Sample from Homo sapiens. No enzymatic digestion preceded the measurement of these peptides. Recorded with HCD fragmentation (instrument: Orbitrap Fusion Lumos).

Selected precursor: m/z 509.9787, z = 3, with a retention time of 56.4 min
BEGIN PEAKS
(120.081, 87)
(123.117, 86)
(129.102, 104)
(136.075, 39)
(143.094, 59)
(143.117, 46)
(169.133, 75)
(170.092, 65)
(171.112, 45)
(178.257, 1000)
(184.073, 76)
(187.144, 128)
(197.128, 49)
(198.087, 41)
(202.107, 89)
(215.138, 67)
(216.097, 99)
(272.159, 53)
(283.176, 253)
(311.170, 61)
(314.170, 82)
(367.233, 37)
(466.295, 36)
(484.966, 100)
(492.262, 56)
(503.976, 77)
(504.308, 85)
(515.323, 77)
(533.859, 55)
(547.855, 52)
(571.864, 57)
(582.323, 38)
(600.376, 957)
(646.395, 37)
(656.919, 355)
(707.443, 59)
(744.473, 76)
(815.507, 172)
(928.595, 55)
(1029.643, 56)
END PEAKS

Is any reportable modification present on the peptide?
No modifications to list.

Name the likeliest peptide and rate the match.
GGTIGLTIAKRIQIS, 0.99

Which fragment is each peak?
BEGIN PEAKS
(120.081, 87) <unassigned>
(123.117, 86) <unassigned>
(129.102, 104) <unassigned>
(136.075, 39) <unassigned>
(143.094, 59) <unassigned>
(143.117, 46) <IG-CO internal>
(169.133, 75) <unassigned>
(170.092, 65) <unassigned>
(171.112, 45) <IG internal>
(178.257, 1000) <unassigned>
(184.073, 76) <unassigned>
(187.144, 128) <TI-CO internal>
(197.128, 49) <TI-H2O internal>
(198.087, 41) <b3-H2O>
(202.107, 89) <unassigned>
(215.138, 67) <TI internal>
(216.097, 99) <b3>
(272.159, 53) <GTI internal>
(283.176, 253) <unassigned>
(311.170, 61) <b4-H2O>
(314.170, 82) <unassigned>
(367.233, 37) <unassigned>
(466.295, 36) <unassigned>
(484.966, 100) <unassigned>
(492.262, 56) <unassigned>
(503.976, 77) <prec-H2O^3>
(504.308, 85) <prec-NH3^3>
(515.323, 77) <y9^2>
(533.859, 55) <unassigned>
(547.855, 52) <unassigned>
(571.864, 57) <y10^2>
(582.323, 38) <b7-H2O>
(600.376, 957) <y11^2>
(646.395, 37) <b13-H2O^2>
(656.919, 355) <y12^2>
(707.443, 59) <y13^2>
(744.473, 76) <y6>
(815.507, 172) <y7>
(928.595, 55) <y8>
(1029.643, 56) <y9>
END PEAKS

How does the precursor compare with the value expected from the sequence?
Calc. m/z 509.9788, error -0.1 ppm.